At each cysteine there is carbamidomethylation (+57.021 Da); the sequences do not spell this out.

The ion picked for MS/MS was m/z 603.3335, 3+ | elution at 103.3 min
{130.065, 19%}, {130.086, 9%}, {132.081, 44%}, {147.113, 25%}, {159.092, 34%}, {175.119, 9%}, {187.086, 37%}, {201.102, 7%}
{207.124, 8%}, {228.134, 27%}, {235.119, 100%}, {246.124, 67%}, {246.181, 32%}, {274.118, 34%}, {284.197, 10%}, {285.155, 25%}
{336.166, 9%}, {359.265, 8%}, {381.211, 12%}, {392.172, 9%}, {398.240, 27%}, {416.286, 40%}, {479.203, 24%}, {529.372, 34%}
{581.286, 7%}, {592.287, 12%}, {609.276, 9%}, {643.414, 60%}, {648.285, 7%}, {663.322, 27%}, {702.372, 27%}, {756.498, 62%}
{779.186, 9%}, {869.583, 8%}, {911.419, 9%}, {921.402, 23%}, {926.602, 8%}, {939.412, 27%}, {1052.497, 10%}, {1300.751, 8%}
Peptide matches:
1. SWPHTSWGILNLGLVK	very strong
Modifications: none | Calculated mass: 1806.9781 Da | Matched intensity: 75% | Cleavages seen: 12 of 15 | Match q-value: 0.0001 | Protein's organism: Cajanus cajan | Order not shown by the fragments: S1-W2, P3-H4, S6-W7
Annotation:
* 147.113 = y1
* 246.181 = y2
* 359.265 = y3
* 416.286 = y4
* 529.372 = y5
* 643.414 = y6
* 756.498 = y7
* 869.583 = y8
* 926.602 = y9
* 1300.751 = y12
* 274.118 = b2
* 609.276 = b5
* 939.412 = b8
* 1052.497 = b9
* 130.086 = y1-NH3
* 921.402 = b8-H2O
* 246.124 = a2
* 581.286 = a5
* 911.419 = a8
* 207.124 = int. PH-CO
* 228.134 = int. LN
* 235.119 = int. PH
* 284.197 = int. GIL
* 285.155 = int. NLG
* 336.166 = int. PHT
* 398.240 = int. GILN
* 159.092 = immonium W

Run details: The sample derives from Cajanus cajan. Experimental condition: material: leaf. The enzyme used for digestion was trypsin. Recorded on Q Exactive HF.